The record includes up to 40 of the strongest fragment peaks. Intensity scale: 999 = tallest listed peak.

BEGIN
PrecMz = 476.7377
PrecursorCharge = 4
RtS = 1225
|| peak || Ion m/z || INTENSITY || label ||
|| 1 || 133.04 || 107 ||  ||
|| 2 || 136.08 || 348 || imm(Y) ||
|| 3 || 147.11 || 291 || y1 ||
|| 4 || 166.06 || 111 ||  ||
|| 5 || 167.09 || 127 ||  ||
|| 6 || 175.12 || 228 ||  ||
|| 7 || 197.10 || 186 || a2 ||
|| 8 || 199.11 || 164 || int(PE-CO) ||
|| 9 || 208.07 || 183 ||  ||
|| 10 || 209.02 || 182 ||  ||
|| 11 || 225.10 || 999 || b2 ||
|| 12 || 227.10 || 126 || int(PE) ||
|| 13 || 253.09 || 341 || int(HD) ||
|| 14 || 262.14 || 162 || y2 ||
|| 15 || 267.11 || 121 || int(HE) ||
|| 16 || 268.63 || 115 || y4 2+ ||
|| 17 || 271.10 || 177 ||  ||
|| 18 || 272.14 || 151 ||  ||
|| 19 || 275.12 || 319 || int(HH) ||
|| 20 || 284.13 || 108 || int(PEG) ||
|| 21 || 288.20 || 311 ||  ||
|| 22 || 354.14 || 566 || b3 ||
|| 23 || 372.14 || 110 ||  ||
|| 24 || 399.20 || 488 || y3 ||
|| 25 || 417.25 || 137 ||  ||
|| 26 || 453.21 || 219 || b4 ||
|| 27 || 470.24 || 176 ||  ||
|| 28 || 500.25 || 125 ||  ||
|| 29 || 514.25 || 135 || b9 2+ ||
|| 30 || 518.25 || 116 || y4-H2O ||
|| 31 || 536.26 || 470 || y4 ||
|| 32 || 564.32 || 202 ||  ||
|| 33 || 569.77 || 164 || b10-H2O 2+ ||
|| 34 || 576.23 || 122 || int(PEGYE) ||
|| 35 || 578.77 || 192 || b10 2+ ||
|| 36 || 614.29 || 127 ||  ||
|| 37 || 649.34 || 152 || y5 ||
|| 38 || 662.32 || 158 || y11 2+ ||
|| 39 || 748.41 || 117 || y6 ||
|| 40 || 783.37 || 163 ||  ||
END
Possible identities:
1. SHEVKPEGYEVIHHDK [confident]
Modified residues: none
Theoretical neutral mass: 1902.9224 Da
Precursor error: -0.4 ppm
Bonds covered: 11 of 15
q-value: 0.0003
Protein match: protein-serine/threonine phosphatase (M513_10499, A0A085MYE7)
Protein positions: 411-426
Species: Trichuris suis
Precursor neutral mass: 1902.922 Da
Residues the ladder does not order: S1-H2, P6-Y9

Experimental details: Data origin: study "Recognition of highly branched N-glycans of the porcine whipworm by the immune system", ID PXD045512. The specimen is from Trichuris suis. Enzymatic digestion was performed using trypsin. The spectra were recorded on Q Exactive.